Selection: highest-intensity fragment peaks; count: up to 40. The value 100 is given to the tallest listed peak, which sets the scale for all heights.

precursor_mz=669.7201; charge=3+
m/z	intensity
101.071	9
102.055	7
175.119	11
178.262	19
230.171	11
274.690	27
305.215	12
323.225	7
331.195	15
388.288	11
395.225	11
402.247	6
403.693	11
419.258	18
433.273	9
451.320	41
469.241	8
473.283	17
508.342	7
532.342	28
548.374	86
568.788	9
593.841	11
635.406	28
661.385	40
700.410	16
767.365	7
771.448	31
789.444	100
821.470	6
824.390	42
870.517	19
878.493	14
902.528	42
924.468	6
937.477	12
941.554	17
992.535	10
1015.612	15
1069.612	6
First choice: (+304.21)-NLEQILNGGESPK(+304.21)
Posterior probability: 99%
Molecular formula: C75[13C]14H149N19[15N]4O28 | Precursor error: +4.5 ppm | Explained intensity: 60% | Bonds covered: 11 of 12 | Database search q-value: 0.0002 | From protein: Striatin-3 (Strn3, Q9ERG2) | Position in protein: 219-231
Explained peaks:
imm(Q)	101.07
imm(E)	102.06
y2^2+	274.69
whole tag	305.22
b1	419.26
y1	451.32
b2	532.34
y2	548.37
y3	635.41
b3	661.39
b4	789.44
y5	821.47
y6	878.49
b5	902.53
y7	992.54
b6	1015.61
Probably mixed in: (+304.21)-QC(+57.02)SSGLQAVANIAGGIR, charge 3, m/z 669.36; its peaks: y1 175.12, y4 402.25, y5 473.28, y7 700.41, b4 767.37, y8 771.45, b5 824.39, y9 870.52, b6 937.48, y10 941.55, y11 1069.61

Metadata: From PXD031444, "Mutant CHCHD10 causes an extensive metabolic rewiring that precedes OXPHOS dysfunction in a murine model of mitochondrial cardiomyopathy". The origin of the sample is Mus musculus. Sample details: material: heart. Protein digestion was performed with trypsin. Instrument: Orbitrap Fusion Lumos (fragmentation by HCD).